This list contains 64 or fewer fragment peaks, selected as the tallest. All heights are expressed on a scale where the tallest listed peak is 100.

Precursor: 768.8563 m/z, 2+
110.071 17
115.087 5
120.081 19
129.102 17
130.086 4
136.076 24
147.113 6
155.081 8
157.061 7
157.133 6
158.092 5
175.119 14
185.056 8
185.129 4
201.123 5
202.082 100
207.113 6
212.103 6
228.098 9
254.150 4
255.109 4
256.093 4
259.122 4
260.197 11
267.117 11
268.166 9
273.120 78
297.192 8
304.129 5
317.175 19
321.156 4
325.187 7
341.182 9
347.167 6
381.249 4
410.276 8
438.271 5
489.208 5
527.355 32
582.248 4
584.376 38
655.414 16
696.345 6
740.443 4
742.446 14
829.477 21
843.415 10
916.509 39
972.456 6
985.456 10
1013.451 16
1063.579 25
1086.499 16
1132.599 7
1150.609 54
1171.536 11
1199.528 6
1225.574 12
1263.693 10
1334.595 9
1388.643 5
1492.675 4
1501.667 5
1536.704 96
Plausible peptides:
- MYRNEFTAWYR 0.99
Modifications: none
Elemental formula: C71H97N19O18S
Precursor mass error: +0.1 ppm
Explained intensity: 29%
Bonds covered: 7 of 10
Residues the ladder does not order: M1-R3, T7-A8
What each peak is: precursor = 1536.704 | imm Y = 136.076 | imm F = 120.081 | b8 = 1013.451 | y8 = 1086.499 | y1 = 175.119 | y9-NH3 = 1225.574 | a9 = 1171.536 | a2 = 267.117 | y6 = 843.415 | a8 = 985.456 | y7 = 972.456 | y5 = 696.345 | b9 = 1199.528 | y10-NH3 = 1388.643 | y1-NH3 = 158.092 | y2-NH3 = 321.156

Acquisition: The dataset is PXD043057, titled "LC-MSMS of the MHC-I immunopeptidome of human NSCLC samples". The sample originates from Homo sapiens. The sample: material: lung tumor tissue; clinical group: non-small cell lung carcinoma; extract: MHC class I immunoprecipitation (W6/32), eluted peptides. Keep in mind that nobody digested this sample with a protease before measuring it. The spectra were recorded on orbitrap.